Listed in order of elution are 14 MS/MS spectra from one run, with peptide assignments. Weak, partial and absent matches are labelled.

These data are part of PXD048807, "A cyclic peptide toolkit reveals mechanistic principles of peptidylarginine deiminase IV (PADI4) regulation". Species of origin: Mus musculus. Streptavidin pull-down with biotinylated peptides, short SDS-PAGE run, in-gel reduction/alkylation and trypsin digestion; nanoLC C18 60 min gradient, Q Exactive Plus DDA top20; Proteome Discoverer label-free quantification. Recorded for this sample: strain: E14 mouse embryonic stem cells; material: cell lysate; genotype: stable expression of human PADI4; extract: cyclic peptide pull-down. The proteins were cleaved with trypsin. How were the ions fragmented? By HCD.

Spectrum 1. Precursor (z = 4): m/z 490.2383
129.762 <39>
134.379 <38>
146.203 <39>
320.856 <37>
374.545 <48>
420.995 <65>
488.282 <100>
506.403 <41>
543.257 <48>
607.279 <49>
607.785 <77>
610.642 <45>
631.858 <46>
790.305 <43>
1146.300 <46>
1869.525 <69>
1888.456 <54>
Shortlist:
1. QREEEERQQQEEALR	uncertain, 60%
Precursor neutral mass: 1956.924 Da
Annotation: 488.282 (y4), 543.257 (b4), 607.279 (b9^2)

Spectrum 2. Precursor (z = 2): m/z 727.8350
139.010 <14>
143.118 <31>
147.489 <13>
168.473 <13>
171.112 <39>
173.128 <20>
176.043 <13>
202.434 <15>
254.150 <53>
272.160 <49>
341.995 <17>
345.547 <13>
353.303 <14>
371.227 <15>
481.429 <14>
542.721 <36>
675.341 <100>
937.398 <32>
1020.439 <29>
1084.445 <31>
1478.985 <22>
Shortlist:
1. AVTVM(ox)M(ox)DPSSTQR	probable, 90%
Elemental formula: C57H99N17O23S2
Mass error: +0.9 ppm
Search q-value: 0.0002
Protein match: Exportin-5 (Xpo5, Q924C1)
Protein positions: 16-28
Species: Mus musculus
Precursor neutral mass: 1453.655 Da
Annotation: 143.118 (a2), 171.112 (b2), 254.150 (b3-H2O), 272.160 (b3), 371.227 (b4), 542.721 (y9^2), 675.341 (y6), 937.398 (y8), 1020.439 (y9-CH4SO), 1084.445 (y9)

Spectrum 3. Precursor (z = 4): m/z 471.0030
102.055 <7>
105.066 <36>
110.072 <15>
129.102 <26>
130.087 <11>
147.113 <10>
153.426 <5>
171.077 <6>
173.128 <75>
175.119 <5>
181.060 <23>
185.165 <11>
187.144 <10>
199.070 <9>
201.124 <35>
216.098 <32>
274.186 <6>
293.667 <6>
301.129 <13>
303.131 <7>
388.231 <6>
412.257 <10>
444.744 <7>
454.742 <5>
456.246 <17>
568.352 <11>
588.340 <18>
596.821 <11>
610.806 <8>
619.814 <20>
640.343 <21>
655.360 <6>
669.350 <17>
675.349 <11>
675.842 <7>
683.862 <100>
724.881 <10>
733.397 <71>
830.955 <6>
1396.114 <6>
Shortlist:
1. SQSLVSSQRPQDRPPAK	secure, 99%
Elemental formula: C78H133N27O27
Mass error: -1.9 ppm
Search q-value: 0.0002
Protein match: Histone-lysine N-methyltransferase, H3 lysine-36 specific (Nsd1, O88491)
Protein positions: 2204-2220
Species: Mus musculus
Precursor neutral mass: 1879.983 Da
Annotation: 129.102 (y1-H2O), 130.087 (y1-NH3), 147.113 (y1), 199.070 (b2-NH3), 201.124 (y2-NH3), 216.098 (b2), 303.131 (b3), 412.257 (y4), 456.246 (y12^3), 568.352 (y5), 596.821 (y10^2), 640.343 (y11^2), 675.349 (y12-NH3^2), 683.862 (y12^2), 724.881 (y13-NH3^2), 733.397 (y13^2)

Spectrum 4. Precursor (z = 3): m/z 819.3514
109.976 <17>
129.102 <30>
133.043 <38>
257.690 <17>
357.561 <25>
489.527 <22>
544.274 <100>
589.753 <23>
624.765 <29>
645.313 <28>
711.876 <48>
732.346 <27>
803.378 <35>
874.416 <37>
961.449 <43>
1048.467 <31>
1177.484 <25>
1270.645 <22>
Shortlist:
1. SSTEDRTEEAAAC(cam)SSAASTPEGNK	probable, 90%
Elemental formula: C94H154N30O45S
Mass error: -3.3 ppm
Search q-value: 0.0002
Protein match: UDP-N-acetylglucosamine transferase subunit ALG13 (Alg13, Q9D8C3)
Protein positions: 406-429
Species: Mus musculus
Precursor neutral mass: 2455.032 Da
Annotation: 129.102 (y1-H2O), 133.043 (Imm-C(cam)), 544.274 (y5), 624.765 (b12^2), 645.313 (y6), 732.346 (y7), 803.378 (y8), 874.416 (y9), 961.449 (y10), 1177.484 (b11)

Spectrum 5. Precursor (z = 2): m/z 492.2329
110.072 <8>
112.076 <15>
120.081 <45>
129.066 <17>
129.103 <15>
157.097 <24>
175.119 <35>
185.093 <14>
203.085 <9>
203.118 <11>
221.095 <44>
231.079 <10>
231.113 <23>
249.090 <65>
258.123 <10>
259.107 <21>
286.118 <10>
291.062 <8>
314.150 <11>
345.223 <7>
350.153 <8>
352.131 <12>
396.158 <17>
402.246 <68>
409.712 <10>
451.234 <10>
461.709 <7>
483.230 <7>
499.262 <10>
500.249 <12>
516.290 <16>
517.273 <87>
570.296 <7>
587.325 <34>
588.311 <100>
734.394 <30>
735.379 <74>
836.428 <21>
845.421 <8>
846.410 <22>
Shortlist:
1. M(ox)TC(cam)RLMR	probable, 90%
Elemental formula: C37H70N14O11S3
Mass error: +0.2 ppm
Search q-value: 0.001
Protein match: Vomeronasal 2, receptor 3 (Vmn2r3, H3BJ88)
Protein positions: 31-37
Species: Mus musculus
Precursor neutral mass: 982.451 Da
Annotation: 175.119 (y1), 185.093 (b2-CH4SO), 221.095 (a2), 231.079 (b2-H2O), 249.090 (b2), 409.712 (y6-H2O^2), 483.230 (parent-H2O^2), 735.379 (y5), 836.428 (y6)

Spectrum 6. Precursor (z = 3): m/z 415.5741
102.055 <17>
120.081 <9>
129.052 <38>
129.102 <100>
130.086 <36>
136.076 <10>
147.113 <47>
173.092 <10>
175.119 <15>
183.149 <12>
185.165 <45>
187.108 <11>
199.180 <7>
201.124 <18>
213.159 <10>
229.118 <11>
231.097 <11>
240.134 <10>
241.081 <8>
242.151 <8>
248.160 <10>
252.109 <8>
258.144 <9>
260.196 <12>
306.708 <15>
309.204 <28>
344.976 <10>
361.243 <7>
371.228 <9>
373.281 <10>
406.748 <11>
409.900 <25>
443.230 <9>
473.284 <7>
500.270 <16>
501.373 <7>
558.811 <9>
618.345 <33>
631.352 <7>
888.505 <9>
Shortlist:
1. KVEEEEKLLK	secure, 98%
Elemental formula: C55H97N13O19
Mass error: -1.5 ppm
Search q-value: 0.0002
Protein match: GRB10-interacting GYF protein 2 (Gigyf2, Q6Y7W8)
Protein positions: 1120-1129
Species: Mus musculus
Precursor neutral mass: 1243.700 Da
Annotation: 102.055 (Imm-E), 129.102 (y1-H2O), 130.086 (y1-NH3), 147.113 (y1), 260.196 (y2), 306.708 (y5-H2O^2), 371.228 (y6-H2O^2), 373.281 (y3), 409.900 (parent-NH3^3), 500.270 (y8-H2O^2), 501.373 (y4), 558.811 (y9^2), 888.505 (y7)

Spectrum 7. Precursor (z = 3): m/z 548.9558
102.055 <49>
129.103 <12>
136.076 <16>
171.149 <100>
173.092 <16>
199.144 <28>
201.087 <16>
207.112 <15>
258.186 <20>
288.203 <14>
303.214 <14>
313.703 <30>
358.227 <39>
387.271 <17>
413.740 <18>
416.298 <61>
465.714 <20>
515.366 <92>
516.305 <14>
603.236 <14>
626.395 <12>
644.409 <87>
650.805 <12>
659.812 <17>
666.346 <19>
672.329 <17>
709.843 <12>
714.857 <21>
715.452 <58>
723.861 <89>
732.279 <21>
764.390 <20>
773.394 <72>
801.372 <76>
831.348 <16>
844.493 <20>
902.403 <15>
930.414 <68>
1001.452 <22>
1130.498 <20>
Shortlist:
1. VVDRDSEEAEVIRK	secure, 99%
Elemental formula: C68H117N21O26
Mass error: -1.4 ppm
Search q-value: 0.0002
Protein match: Poly [ADP-ribose] polymerase 1 (Parp1, P11103)
Protein positions: 802-815
Species: Mus musculus
Precursor neutral mass: 1643.846 Da
Annotation: 102.055 (Imm-E), 129.103 (y1-H2O), 171.149 (a2), 173.092 (internal EA-CO), 199.144 (b2), 201.087 (internal EA), 258.186 (y4^2), 303.214 (y2), 313.703 (y5-H2O^2), 358.227 (y6^2), 413.740 (y7-H2O^2), 416.298 (y3), 465.714 (b8^2), 515.366 (y4), 626.395 (y5-H2O), 644.409 (y5), 666.346 (y11^2), 672.329 (b6), 714.857 (y12-H2O^2), 715.452 (y6), 723.861 (y12^2), 764.390 (y13-H2O^2), 773.394 (y13^2), 801.372 (b7), 844.493 (y7), 930.414 (b8), 1001.452 (b9), 1130.498 (b10)

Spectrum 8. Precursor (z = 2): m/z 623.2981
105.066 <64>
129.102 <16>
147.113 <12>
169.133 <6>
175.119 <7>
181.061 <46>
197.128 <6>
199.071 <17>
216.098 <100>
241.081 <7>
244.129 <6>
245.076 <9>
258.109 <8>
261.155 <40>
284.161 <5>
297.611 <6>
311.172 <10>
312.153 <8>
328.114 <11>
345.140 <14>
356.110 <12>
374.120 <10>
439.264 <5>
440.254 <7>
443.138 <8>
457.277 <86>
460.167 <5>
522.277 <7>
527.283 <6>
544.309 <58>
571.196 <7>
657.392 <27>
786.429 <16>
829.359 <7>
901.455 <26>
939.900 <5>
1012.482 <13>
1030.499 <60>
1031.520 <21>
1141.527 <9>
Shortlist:
1. SQEDEISPVNK	secure, 99%
Elemental formula: C51H84N14O22
Mass error: -5.5 ppm
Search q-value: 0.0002
Protein match: Telomere-associated protein RIF1 (Rif1, Q6PR54)
Protein positions: 2138-2148
Species: Mus musculus
Precursor neutral mass: 1244.582 Da
Annotation: 129.102 (y1-H2O), 147.113 (y1), 169.133 (internal PV-CO), 197.128 (internal PV), 199.071 (b2-NH3), 216.098 (b2), 244.129 (y2-NH3), 245.076 (internal ED), 258.109 (internal QE), 261.155 (y2), 284.161 (internal SPV), 311.172 (internal PVN), 328.114 (b3-NH3), 345.140 (b3), 356.110 (internal EDE-H2O), 374.120 (internal EDE), 439.264 (y4-H2O), 440.254 (y4-NH3), 443.138 (b4-NH3), 457.277 (y4), 460.167 (b4), 527.283 (y5-NH3), 544.309 (y5), 571.196 (b5-H2O), 657.392 (y6), 786.429 (y7), 901.455 (y8), 1030.499 (y9), 1141.527 (y10-NH3)

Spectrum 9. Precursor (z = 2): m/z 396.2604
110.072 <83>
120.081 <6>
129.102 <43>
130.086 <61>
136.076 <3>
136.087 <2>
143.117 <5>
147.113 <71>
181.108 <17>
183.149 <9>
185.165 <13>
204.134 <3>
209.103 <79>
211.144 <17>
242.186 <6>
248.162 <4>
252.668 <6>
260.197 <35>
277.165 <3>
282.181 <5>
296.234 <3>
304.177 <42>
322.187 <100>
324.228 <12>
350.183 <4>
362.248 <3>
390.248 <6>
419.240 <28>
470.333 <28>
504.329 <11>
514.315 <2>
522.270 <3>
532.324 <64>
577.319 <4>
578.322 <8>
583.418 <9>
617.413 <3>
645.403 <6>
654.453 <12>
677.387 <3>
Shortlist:
1. HAIPIIK	secure, 99%
Elemental formula: C38H66N10O8
Mass error: -0.3 ppm
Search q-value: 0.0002
Precursor neutral mass: 790.506 Da
Annotation: 110.072 (Imm-H), 129.102 (y1-H2O), 130.086 (y1-NH3), 147.113 (y1), 181.108 (a2), 183.149 (internal IP-CO), 209.103 (b2), 211.144 (internal IP), 242.186 (y2-H2O), 260.197 (y2), 282.181 (internal AIP), 304.177 (b3-H2O), 322.187 (b3), 324.228 (internal IPI), 419.240 (b4), 470.333 (y4), 504.329 (a5), 514.315 (b5-H2O), 532.324 (b5), 583.418 (y5), 617.413 (a6), 645.403 (b6), 654.453 (y6)

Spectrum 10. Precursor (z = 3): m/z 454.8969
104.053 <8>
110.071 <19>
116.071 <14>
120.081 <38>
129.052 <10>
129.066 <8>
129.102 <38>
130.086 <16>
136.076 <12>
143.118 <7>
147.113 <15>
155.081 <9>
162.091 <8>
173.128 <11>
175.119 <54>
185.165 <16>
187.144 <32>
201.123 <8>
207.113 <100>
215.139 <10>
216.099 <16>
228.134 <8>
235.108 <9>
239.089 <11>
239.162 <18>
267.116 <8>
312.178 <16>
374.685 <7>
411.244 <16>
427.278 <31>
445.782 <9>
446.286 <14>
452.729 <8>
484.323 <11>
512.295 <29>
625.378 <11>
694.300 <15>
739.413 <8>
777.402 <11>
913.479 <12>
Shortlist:
1. SFTNSSNLTVHR	secure, 99%
Elemental formula: C57H91N19O20
Mass error: +0.1 ppm
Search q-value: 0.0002
Protein match: Zinc finger protein 296 (Znf296, E9Q6W4)
Protein positions: 368-379
Species: Mus musculus
Precursor neutral mass: 1361.669 Da
Annotation: 110.071 (Imm-H), 120.081 (Imm-F), 173.128 (internal TV-CO), 175.119 (y1), 187.144 (internal LT-CO), 201.123 (internal TV), 207.113 (a2), 215.139 (internal LT), 216.099 (internal TN), 228.134 (internal NL), 235.108 (b2), 312.178 (y2), 411.244 (y3), 512.295 (y4), 625.378 (y5), 739.413 (y6), 913.479 (y8)

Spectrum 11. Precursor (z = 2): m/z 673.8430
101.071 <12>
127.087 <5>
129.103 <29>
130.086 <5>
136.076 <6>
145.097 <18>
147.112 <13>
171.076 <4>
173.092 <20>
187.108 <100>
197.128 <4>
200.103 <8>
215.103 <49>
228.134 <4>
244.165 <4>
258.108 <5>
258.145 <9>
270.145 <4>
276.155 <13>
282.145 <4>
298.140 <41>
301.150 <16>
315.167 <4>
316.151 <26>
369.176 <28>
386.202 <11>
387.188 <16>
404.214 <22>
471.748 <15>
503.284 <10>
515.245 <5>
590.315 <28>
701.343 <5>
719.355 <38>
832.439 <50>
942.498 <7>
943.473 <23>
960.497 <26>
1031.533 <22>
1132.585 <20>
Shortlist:
1. DVTAQLESVQEK	secure, 99%
Elemental formula: C56H95N15O23
Mass error: -0.8 ppm
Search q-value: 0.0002
Protein match: Hyaluronan mediated motility receptor (Hmmr, Q00547)
Species: Mus musculus
Precursor neutral mass: 1345.671 Da
Annotation: 101.071 (Imm-Q), 129.103 (y1-H2O), 130.086 (y1-NH3), 145.097 (internal TA-CO), 147.112 (y1), 173.092 (internal TA), 187.108 (a2), 200.103 (internal AQ), 215.103 (b2), 228.134 (internal VQ), 258.108 (internal QE), 258.145 (y2-H2O), 276.155 (y2), 298.140 (b3-H2O), 301.150 (internal TAQ), 315.167 (internal SVQ), 316.151 (b3), 369.176 (b4-H2O), 386.202 (y3-H2O), 387.188 (b4), 404.214 (y3), 471.748 (y8-H2O^2), 503.284 (y4), 515.245 (b5), 590.315 (y5), 701.343 (y6-H2O), 719.355 (y6), 832.439 (y7), 942.498 (y8-H2O), 943.473 (b9), 960.497 (y8), 1031.533 (y9), 1132.585 (y10)

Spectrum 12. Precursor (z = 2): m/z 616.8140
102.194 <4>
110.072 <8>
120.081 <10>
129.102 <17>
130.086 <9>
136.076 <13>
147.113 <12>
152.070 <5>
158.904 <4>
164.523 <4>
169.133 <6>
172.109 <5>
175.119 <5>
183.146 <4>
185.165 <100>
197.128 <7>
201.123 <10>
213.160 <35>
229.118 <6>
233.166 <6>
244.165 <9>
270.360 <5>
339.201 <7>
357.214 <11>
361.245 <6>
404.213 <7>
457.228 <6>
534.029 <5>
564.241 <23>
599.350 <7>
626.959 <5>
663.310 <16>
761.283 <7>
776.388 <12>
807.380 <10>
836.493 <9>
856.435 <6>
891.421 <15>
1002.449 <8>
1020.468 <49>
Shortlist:
1. LVEDLVC(cam)AGEK	secure, 99%
Elemental formula: C52H89N13O19S
Mass error: +1.3 ppm
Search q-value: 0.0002
Protein match: HEAT repeat-containing protein 1 (Heatr1, G3X9B1)
Protein positions: 683-693
Species: Mus musculus
Precursor neutral mass: 1231.613 Da
Annotation: 129.102 (y1-H2O), 130.086 (y1-NH3), 147.113 (y1), 185.165 (a2), 201.123 (internal VE-CO), 213.160 (b2), 229.118 (internal VE), 404.213 (y4), 457.228 (b4), 564.241 (y5), 663.310 (y6), 776.388 (y7), 891.421 (y8), 1002.449 (y9-H2O), 1020.468 (y9)

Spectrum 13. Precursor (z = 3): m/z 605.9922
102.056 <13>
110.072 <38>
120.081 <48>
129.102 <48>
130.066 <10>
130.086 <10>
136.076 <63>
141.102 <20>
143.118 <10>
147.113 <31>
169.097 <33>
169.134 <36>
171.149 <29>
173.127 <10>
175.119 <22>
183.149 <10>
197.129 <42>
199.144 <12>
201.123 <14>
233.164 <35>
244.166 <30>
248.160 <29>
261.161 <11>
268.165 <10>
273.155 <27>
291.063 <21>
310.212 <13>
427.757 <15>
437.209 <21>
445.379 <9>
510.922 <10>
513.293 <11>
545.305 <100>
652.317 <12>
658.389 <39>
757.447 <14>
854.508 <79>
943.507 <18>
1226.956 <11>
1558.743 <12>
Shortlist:
1. VVQNDAYTAPVLPSSVR	probable, 90%
Elemental formula: C80H130N22O26
Mass error: +1.2 ppm
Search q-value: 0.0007
Protein match: Polymerase delta-interacting protein 3 (Poldip3, Q8BG81)
Protein positions: 230-246
Species: Mus musculus
Precursor neutral mass: 1814.955 Da
Annotation: 136.076 (Imm-Y), 171.149 (a2), 175.119 (y1), 199.144 (b2), 268.165 (internal APV), 273.155 (y5^2), 310.212 (internal PVL), 427.757 (y8^2), 545.305 (y5), 658.389 (y6), 757.447 (y7), 854.508 (y8)

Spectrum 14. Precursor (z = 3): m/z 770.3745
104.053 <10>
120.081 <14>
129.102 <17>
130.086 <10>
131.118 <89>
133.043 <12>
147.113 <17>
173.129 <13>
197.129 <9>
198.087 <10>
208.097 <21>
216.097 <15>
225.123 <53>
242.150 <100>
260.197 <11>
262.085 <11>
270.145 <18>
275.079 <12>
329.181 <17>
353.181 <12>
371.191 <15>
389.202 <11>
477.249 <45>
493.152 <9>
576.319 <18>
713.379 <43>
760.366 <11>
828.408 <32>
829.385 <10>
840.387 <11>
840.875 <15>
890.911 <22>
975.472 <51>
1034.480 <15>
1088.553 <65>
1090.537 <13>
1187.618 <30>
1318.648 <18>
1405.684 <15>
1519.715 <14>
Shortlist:
1. LQSSLTC(cam)NSMVLFDHVGC(cam)LK	secure, 99%
Elemental formula: C98H161N27O31S3
Mass error: +0.1 ppm
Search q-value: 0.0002
Protein match: DNA topoisomerase 2-alpha (Top2a, Q01320)
Protein positions: 990-1009
Species: Mus musculus
Precursor neutral mass: 2308.102 Da
Annotation: 104.053 (Imm-M), 120.081 (Imm-F), 129.102 (y1-H2O), 130.086 (y1-NH3), 133.043 (Imm-C(cam)), 147.113 (y1), 198.087 (internal QS-H2O), 216.097 (internal QS), 225.123 (b2-NH3), 242.150 (b2), 260.197 (y2), 262.085 (internal TC(cam)), 275.079 (internal C(cam)N), 329.181 (b3), 389.202 (internal SSLT), 477.249 (y4), 493.152 (internal C(cam)NSM), 576.319 (y5), 713.379 (y6), 760.366 (y13^2), 828.408 (y7), 840.387 (y14^2), 890.911 (y15^2), 975.472 (y8), 1034.480 (y18^2), 1088.553 (y9), 1187.618 (y10), 1318.648 (y11), 1405.684 (y12), 1519.715 (y13)